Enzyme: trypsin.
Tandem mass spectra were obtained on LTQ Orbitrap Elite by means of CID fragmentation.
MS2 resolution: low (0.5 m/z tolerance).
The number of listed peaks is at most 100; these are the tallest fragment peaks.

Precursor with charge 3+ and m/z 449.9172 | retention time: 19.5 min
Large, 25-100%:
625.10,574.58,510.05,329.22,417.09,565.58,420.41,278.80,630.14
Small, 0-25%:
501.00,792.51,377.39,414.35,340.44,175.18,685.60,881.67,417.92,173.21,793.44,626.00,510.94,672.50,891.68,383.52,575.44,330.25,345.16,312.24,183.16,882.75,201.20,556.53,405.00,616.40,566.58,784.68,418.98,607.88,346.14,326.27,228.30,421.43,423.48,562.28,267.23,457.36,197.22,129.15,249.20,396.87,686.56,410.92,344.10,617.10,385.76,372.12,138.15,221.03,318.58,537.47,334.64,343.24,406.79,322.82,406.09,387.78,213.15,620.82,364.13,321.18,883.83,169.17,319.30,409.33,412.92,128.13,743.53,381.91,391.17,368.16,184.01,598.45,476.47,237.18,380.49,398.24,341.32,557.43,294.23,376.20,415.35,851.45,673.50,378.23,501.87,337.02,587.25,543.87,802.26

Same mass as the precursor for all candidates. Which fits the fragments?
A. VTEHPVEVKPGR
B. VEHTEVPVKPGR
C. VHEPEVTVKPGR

The peptide is VTEHPVEVKPGR (A). b and y ions matched to peaks: 17 for A, 13 for B and 14 for C.

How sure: 99%
Matched peaks: 173.21 -> a2, 175.18 -> y1, 201.20 -> b2, 278.80 -> y5²⁺, 329.22 -> y3, 340.44 -> y9³⁺, 383.52 -> y10³⁺, 417.09 -> y11³⁺, 457.36 -> y4, 501.00 -> y9-H2O²⁺, 510.05 -> y9²⁺, 556.53 -> y5, 557.43 -> y5 isotope, 565.58 -> y10-H2O²⁺, 574.58 -> y10²⁺, 625.10 -> y11²⁺, 685.60 -> y6, 686.56 -> y6 isotope, 784.68 -> y7, 792.51 -> b7, 793.44 -> b7 isotope, 881.67 -> y8, 891.68 -> b8